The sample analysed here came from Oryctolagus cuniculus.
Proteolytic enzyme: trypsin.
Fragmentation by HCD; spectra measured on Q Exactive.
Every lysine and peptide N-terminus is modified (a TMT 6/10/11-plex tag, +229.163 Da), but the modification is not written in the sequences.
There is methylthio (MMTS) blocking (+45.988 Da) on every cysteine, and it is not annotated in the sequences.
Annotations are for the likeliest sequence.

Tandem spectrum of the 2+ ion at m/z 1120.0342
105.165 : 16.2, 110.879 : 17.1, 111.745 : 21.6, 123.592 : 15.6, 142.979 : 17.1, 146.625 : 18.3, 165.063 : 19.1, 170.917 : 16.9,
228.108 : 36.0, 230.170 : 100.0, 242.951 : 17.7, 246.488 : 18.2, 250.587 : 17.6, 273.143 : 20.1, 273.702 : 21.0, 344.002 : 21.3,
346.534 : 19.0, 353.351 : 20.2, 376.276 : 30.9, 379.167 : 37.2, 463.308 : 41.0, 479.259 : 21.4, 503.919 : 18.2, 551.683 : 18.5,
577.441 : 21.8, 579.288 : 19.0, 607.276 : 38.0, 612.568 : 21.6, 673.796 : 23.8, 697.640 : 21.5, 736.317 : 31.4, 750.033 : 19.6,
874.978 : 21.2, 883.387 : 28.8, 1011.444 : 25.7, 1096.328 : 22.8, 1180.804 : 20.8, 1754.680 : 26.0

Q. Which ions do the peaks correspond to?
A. 230.170 -> tag ion, 376.276 -> y1, 379.167 -> b1, 463.308 -> y2, 579.288 -> a3, 607.276 -> b3, 736.317 -> b4, 883.387 -> b5, 1011.444 -> b6

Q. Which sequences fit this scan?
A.
  CVEEFQSLTSCLDSK	almost certain, 99%

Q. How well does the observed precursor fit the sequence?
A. Error +4.1 ppm vs. calculated m/z 1120.0296.

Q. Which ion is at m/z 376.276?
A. At m/z 376.276: y1, corresponding to the last residue (K), charge 1+.

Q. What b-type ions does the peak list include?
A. b1, b3, b4, b5 and b6.